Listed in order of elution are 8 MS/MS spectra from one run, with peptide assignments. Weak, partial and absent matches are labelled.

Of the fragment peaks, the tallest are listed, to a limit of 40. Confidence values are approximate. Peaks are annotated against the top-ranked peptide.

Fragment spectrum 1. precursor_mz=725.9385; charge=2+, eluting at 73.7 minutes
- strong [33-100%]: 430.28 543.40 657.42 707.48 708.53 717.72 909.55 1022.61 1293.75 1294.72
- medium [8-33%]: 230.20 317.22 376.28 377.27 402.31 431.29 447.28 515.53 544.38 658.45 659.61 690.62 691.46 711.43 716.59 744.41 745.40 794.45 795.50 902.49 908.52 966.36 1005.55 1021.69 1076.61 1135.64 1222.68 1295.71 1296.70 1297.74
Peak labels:
y1: 376.28
y2: 447.28
y4: 707.48
y5: 794.45
y6: 908.52
y7: 1021.69
b1: 317.22
b2: 430.28
b3: 543.40
b4: 657.42
b5: 744.41
a2: 402.31
a3: 515.53
b2 M+1: 431.29
Ranking:
* [TMT6plex]-SILNSPYAK[TMT6plex] (99%)
Chemical formula: C61[13C]8H113N13[15N]2O18

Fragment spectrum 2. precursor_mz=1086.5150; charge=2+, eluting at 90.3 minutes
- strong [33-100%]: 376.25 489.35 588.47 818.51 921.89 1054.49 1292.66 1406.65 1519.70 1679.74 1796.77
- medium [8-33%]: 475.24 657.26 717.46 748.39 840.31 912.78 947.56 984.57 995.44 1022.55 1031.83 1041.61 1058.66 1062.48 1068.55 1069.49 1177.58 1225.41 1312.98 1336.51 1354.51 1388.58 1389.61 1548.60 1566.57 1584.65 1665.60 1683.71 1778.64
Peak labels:
y1: 376.25
y2: 489.35
y3: 588.47
y4: 717.46
y5: 818.51
y6: 947.56
y7: 1062.48
y8: 1177.58
y9: 1292.66
y10: 1406.65
y11: 1519.70
y12: 1679.74
y12^2: 840.31
y13^2: 921.89
b8: 995.44
b10: 1225.41
b11: 1354.51
b13: 1584.65
b14: 1683.71
b15: 1796.77
y10-18: 1388.58
y10-17: 1389.61
b4-18: 475.24
b6-18: 748.39
b11-18: 1336.51
b13-18: 1566.57
b14-18: 1665.60
b15-18: 1778.64
Ranking:
* ETVYC[Carbamidomethyl]LNDDDETEVLK[TMT6plex] (99%)
Chemical formula: C89[13C]4H147N20[15N]O36S

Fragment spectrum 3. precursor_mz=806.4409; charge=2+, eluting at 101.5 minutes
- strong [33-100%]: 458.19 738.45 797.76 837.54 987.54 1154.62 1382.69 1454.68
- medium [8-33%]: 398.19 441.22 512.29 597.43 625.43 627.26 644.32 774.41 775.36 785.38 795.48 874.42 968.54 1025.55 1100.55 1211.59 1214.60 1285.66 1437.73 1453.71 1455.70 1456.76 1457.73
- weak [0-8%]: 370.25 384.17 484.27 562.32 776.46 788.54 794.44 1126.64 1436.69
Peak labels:
y4: 458.19
y6: 644.32
y7: 775.36
y8: 874.42
y9: 987.54
y10: 1100.55
y11: 1214.60
y12: 1285.66
b2: 398.19
b3: 512.29
b4: 625.43
b5: 738.45
b6: 837.54
b7: 968.54
b8: 1025.55
b9: 1154.62
b10: 1211.59
b12: 1437.73
y3-17: 384.17
y4-17: 441.22
y6-17: 627.26
a2: 370.25
a3: 484.27
a4: 597.43
a9: 1126.64
precursor-18^2: 797.76
y7 M+1: 776.46
Ranking:
* [TMT6plex]-PANILVMGEGPER (99%)
Chemical formula: C67[13C]4H119N18[15N]O21S

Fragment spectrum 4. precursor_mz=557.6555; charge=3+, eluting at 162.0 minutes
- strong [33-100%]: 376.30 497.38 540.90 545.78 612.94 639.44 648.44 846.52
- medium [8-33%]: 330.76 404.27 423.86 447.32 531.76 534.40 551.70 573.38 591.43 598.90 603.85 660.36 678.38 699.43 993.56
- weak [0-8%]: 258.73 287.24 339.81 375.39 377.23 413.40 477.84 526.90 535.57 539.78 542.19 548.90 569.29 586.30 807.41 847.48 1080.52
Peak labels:
y1: 376.30
y2: 447.32
y3: 534.40
y4: 591.43
y5: 678.38
y5^2: 339.81
y6^2: 413.40
b3: 586.30
b4: 699.43
b5: 846.52
b5^2: 423.86
b6: 993.56
b6^2: 497.38
b7: 1080.52
b7^2: 540.90
b9^2: 612.94
b10^2: 648.44
y4-18: 573.38
y5-18: 660.36
y5-18^2: 330.76
y6-18: 807.41
y6-18^2: 404.27
y7-18^2: 477.84
y9-18^2: 598.90
b7-18^2: 531.76
b9-18^2: 603.85
b10-18^2: 639.44
precursor-18^3: 551.70
y1 M+1: 377.23
y3 M+1: 535.57
b5 M+1: 847.48
Ranking:
* [TMT6plex]-NIELFFSGSAK[TMT6plex] (99%)
Chemical formula: C72[13C]8H125N15[15N]2O21

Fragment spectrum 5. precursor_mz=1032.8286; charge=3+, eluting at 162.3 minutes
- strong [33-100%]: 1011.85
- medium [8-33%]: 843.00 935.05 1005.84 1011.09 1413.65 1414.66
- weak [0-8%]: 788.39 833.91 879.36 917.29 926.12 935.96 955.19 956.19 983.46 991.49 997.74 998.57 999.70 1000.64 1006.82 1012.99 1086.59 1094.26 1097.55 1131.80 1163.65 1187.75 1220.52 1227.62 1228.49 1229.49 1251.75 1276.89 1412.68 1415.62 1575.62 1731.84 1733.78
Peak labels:
y9: 998.57
y13: 1412.68
b7: 983.46
b9: 1227.62
b16^2: 1005.84
Ranking:
* [TMT6plex]-AC[Carbamidomethyl]GNM[Oxidation]FGLMHGTC[Carbamidomethyl]PETSGGLLIC[Carbamidomethyl]LPR at M+2 (85%)
Chemical formula: C127[13C]4H213N36[15N]O39S5

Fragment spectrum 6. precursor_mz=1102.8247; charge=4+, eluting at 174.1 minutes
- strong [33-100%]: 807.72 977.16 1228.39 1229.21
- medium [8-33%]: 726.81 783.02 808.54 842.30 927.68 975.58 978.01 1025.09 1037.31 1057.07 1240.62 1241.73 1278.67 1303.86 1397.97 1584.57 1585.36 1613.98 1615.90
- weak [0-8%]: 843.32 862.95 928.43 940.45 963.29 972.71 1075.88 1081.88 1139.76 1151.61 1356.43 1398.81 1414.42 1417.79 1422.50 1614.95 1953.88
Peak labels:
y13: 1613.98
y13^2: 807.72
y16^2: 972.71
y17^2: 1037.31
y19^2: 1151.61
y21^2: 1228.39
y24^2: 1422.50
y27^2: 1584.57
b7: 975.58
b9: 1240.62
b11^2: 726.81
b12^2: 783.02
b13^2: 862.95
b14^2: 927.68
b15^2: 977.16
b23^2: 1397.97
y33-18^3 or y33-17^3: 1278.67
b9 M+1: 1241.73
y13 M+1: 1614.95
Ranking:
* [TMT6plex]-LLTTSTEQHPNLC[Carbamidomethyl]EVPGVEEQSDPLFIGGPRPTMAK[TMT6plex] at M+1 (85%)
Chemical formula: C187[13C]8H314N48[15N]2O61S2

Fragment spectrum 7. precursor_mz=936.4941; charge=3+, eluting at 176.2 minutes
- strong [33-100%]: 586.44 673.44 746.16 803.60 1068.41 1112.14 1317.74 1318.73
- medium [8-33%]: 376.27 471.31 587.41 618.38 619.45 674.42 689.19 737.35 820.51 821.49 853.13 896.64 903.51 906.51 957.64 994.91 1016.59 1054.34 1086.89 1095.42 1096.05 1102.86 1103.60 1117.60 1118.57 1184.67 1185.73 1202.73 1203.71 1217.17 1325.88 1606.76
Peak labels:
y1: 376.27
y3: 586.44
y4: 673.44
y5: 820.51
y6: 957.64
y7: 1117.60
y9^2: 689.19
y10^2: 746.16
y11^2: 803.60
y12^2: 853.13
y13^2: 896.64
y17^2: 1096.05
b3: 471.31
b4: 618.38
b7: 903.51
b8: 1016.59
b9: 1103.60
b10: 1202.73
b11: 1317.74
b16^2: 994.91
b17^2: 1068.41
b10-18: 1184.67
y10-17^2 or y10-18^2: 737.35
y3 M+1: 587.41
b4 M+1: 619.45
y4 M+1: 674.42
y5 M+1: 821.49
y7 M+1: 1118.57
b10-18 M+1: 1185.73
b10 M+1: 1203.71
b11 M+1: 1318.73
Ranking:
* [TMT6plex]-GIAFPTSISVN[Deamidated]NC[Carbamidomethyl]VC[Carbamidomethyl]HFSPLK[TMT6plex] (85%)
* [TMT6plex]-GIAFPTSISVNN[Deamidated]C[Carbamidomethyl]VC[Carbamidomethyl]HFSPLK[TMT6plex] (10%)
The fragments leave the site open.
Chemical formula: C120[13C]8H201N29[15N]2O35S2

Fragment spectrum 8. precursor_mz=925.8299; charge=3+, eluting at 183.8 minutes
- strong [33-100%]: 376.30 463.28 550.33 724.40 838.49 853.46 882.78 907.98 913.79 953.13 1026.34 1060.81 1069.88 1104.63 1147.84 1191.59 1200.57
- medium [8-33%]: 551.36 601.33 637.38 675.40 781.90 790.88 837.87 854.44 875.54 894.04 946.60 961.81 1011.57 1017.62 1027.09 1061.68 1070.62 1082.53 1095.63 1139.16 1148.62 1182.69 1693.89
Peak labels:
y1: 376.30
y2: 463.28
y3: 550.33
y4: 637.38
y5: 724.40
y6: 853.46
y8: 1011.57
y9: 1082.53
b5: 675.40
b7: 875.54
b8: 946.60
b14^2: 790.88
b15: 1693.89
b16^2: 882.78
b18^2: 961.81
b19^2: 1026.34
b20^2: 1069.88
b23^2: 1200.57
b14-18^2: 781.90
b15-18^2: 838.49
b18-18^2: 953.13
b19-18^2: 1017.62
b21-18^2: 1104.63
b23-18^2: 1191.59
y3 M+1: 551.36
y6 M+1: 854.44
Ranking:
* [TMT6plex]-GFLGASLAN[Deamidated]SPYATLASAESSSSK[TMT6plex] (50%)
* [TMT6plex]-GFLGASLANSPYATLASAESSSSK[TMT6plex] at M+1 (40%)
Either deamidation, or the instrument picked a heavier isotope.

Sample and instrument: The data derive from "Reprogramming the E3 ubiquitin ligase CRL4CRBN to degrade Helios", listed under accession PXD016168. Origin (species): Homo sapiens. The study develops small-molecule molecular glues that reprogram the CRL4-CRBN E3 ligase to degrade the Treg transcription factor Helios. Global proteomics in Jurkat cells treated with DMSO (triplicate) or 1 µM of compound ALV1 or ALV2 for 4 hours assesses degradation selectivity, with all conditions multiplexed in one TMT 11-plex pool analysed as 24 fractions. Sample details: run type: fraction series; strain: Jurkat; material: cells; health: T-cell acute lymphoblastic leukemia cell line; time: 4 hours; tmt channels: vehicle (DMSO) x3, ALV1 1 µM, ALV2 1 µM; fraction: 3. enzyme=trypsin. The instrument was Orbitrap Fusion Lumos, and the fragmentation method was CID. Fragment masses are of low resolution, good to about 0.5 m/z.